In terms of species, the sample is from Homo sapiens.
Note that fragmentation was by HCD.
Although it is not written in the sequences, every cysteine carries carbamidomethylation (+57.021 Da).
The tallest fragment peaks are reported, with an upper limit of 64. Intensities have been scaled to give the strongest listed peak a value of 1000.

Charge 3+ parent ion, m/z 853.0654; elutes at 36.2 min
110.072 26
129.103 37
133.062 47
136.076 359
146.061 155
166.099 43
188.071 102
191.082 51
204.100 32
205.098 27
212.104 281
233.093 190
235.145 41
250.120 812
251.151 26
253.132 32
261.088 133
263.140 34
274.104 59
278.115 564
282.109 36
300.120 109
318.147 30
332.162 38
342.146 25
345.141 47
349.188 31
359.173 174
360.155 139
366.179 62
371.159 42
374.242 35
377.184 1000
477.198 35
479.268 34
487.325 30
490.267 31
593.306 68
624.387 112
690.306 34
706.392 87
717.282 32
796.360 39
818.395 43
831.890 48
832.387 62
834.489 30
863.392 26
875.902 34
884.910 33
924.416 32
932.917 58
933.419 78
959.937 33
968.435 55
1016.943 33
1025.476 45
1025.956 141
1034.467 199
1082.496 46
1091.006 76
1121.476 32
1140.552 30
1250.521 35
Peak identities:
  377.184 b3
  250.120 a2
  278.115 b2
  136.076 Imm-Y
  1034.467 y20²⁺
  359.173 b3-H2O
  1025.956 y20-NH3²⁺
  360.155 b3-NH3
  261.088 b2-NH3
  300.120 int(PSD)
  933.419 y18-H2O²⁺
  1091.006 y21²⁺
  274.104 int(SDA)
  133.062 y1
  345.141 int(ASDA)
  1082.496 y21-NH3²⁺
  1025.476 y20-H2O²⁺
  818.395 y8
  371.159 int(PSDA)
  235.145 int(YV-CO)
  282.109 int(PSD-H2O)
  477.198 y5
  875.902 y17-H2O²⁺
  690.306 y7
  263.140 int(YV)
  884.910 y17²⁺
  204.100 y2
  349.188 a3
  490.267 b4
  1140.552 y22²⁺
Peptide candidates: {"NYVLPSDAGGSYKEEEKNVASDAN": 0.90}
PTMs: none
Elemental formula: C108H165N29O43
Calculated mass: 2556.1616 Da
Precursor error: +5.0 ppm
Bond coverage: 9 of 23
From protein: Zinc finger and BTB domain-containing protein 39 (ZBTB39, O15060)
Protein positions: 171-194
Protein's organism: Homo sapiens
Observed mass: 2556.174 Da